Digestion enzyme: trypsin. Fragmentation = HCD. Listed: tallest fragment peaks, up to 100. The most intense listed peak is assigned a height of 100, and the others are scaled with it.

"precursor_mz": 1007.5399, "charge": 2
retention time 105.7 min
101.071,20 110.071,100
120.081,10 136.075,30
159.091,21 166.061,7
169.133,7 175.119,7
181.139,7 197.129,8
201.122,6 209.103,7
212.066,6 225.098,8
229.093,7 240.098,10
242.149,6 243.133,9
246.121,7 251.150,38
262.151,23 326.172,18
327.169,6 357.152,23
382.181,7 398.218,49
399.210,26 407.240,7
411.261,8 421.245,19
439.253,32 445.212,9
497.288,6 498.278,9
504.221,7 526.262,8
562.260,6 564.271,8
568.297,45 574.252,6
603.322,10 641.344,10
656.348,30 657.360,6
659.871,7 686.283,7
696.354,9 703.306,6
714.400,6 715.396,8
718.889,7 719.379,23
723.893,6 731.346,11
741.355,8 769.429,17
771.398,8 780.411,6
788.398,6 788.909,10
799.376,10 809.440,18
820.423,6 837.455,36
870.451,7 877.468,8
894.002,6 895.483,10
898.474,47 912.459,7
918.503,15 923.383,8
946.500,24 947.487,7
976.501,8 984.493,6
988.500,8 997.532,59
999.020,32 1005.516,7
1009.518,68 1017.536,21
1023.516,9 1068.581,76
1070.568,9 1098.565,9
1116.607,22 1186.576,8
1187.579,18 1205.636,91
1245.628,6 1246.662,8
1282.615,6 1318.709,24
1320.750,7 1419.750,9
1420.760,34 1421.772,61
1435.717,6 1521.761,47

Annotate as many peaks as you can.
175.119 -> y1 +R; 262.151 -> y2 +S; 399.210 -> y3 +H; 498.278 -> y4 +V; 656.348 -> y6 +SA; 769.429 -> y7 +I; 898.474 -> y8 +E; 997.532 -> y9 +V; 1068.581 -> y10 +A; 1205.636 -> y11 +H; 603.322 -> y11(2+); 1318.709 -> y12 +L; 659.871 -> y12(2+); 723.893 -> y13(2+) +Q; 895.483 -> y16(2+) +TLE; 326.172 -> b3 +(-17.03)-QLT; 439.253 -> b4 +L; 568.297 -> b5 +E; 696.354 -> b6 +Q; 809.440 -> b7 +L; 946.500 -> b8 +H; 1017.536 -> b9 +A; 1116.607 -> b10 +V; 382.181 -> y3-17; 421.245 -> b4-18; 197.129 -> a2; 411.261 -> a4; 918.503 -> a8; 999.020 -> precursor-17(2+); 201.122 -> internal IS; 209.103 -> internal HA; 225.098 -> internal HS; 242.149 -> internal QL; 243.133 -> internal LE; 251.150 -> internal LH; 101.071 -> Imm-Q; 110.071 -> Imm-H

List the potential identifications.
(-17.03)-QLTLEQLHAVEISAVHSR (confidence 99%)

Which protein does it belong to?
Tudor-interacting repair regulator protein (NUDT16L1, Q9BRJ7), residues 116 to 133.